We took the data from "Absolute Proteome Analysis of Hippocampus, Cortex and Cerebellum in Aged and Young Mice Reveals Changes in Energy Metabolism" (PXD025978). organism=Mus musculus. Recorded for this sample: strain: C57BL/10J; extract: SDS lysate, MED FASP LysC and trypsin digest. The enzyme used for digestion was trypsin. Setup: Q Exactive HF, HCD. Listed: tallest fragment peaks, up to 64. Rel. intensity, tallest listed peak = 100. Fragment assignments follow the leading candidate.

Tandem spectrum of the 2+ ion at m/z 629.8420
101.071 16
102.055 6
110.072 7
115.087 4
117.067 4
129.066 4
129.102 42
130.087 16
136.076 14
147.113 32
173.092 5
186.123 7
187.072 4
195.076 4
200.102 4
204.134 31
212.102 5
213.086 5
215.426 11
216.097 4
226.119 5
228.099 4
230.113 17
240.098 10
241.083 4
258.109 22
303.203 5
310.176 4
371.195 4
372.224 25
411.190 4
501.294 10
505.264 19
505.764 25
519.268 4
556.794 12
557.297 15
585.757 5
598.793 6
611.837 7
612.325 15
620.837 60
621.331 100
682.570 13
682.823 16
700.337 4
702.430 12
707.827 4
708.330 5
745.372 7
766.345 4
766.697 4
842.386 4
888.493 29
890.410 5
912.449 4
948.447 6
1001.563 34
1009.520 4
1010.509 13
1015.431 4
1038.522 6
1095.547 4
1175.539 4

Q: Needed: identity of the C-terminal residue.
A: Lysine, written K.

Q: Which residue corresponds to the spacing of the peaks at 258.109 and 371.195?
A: Difference 113.086, in line with leucine or isoleucine (L/I) (residue mass 113.084).

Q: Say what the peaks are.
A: 621.331 is p-NH3 2+; 620.837 is p-H2O 2+; 129.102 is y1-H2O; 1001.563 is y10; 147.113 is y1; 204.134 is y2; 888.493 is y9; 258.109 is b2; 230.113 is a2; 130.087 is y1-NH3; 101.071 is a1; 557.297 is y11-NH3 2+; 702.430 is y7; 556.794 is b11 2+; 501.294 is y10 2+; 240.098 is b2-H2O; 186.123 is y2-H2O; 102.055 is immonium E; 1038.522 is b10-NH3; 303.203 is y3; 173.092 is int. AT; 187.072 is int. GE; 241.083 is b2-NH3; 371.195 is b3; 1095.547 is b11-NH3; 411.190 is b4-NH3; 519.268 is b10-H2O 2+

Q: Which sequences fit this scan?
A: {"QELGEARATVGK": "near certain, 99%"}

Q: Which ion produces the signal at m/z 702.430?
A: That's y7 at m/z 702.430, in other words the last 7 residues (ARATVGK), charge 1+.

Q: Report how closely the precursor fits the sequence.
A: The deviation from the calculated m/z of 629.8411 is +1.4 ppm.